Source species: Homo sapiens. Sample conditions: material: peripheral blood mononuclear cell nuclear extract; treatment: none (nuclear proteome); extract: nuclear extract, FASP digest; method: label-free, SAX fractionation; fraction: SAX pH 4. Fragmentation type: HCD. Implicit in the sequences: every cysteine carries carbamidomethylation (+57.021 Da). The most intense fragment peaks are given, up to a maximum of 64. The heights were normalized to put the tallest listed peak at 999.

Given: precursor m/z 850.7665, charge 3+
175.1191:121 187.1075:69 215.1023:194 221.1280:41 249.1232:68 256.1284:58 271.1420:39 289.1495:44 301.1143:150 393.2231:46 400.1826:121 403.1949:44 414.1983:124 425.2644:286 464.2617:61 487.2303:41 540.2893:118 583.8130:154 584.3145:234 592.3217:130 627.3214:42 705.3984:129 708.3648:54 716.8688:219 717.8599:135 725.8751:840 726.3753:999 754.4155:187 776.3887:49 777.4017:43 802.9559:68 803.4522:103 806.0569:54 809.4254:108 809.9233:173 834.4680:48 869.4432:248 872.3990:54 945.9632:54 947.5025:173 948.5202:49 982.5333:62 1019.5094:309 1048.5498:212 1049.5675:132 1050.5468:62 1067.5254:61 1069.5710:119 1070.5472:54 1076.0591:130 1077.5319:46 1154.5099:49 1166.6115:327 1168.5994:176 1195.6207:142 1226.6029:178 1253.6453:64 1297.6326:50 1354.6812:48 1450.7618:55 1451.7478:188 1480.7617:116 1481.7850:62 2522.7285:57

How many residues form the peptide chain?
Number of residues: 23.

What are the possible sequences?
VDGQIFCLHGGLSPSIDTLDHIR, 0.99

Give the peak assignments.
1166.6115 -> y10 | 1019.5094 -> y18++ | 425.2644 -> y3 | 869.4432 -> y7 | 215.1023 -> b2 | 754.4155 -> y6 | 1168.5994 -> y21++ | 809.9233 -> y15++ isotope | 583.8130 -> y10++ | 301.1143 -> internal DGQ | 1076.0591 -> y19++ | 414.1983 -> internal DGQI | 175.1191 -> y1 | 400.1826 -> b4 | 1069.5710 -> y9 | 540.2893 -> y4 | 1480.7617 -> y14 | 809.4254 -> y15++ | 187.1075 -> a2 | 1253.6453 -> y11 | 982.5333 -> y8 | 1067.5254 -> y19-NH3++ | 945.9632 -> y17++ | 1297.6326 -> b12 | 627.3214 -> y11++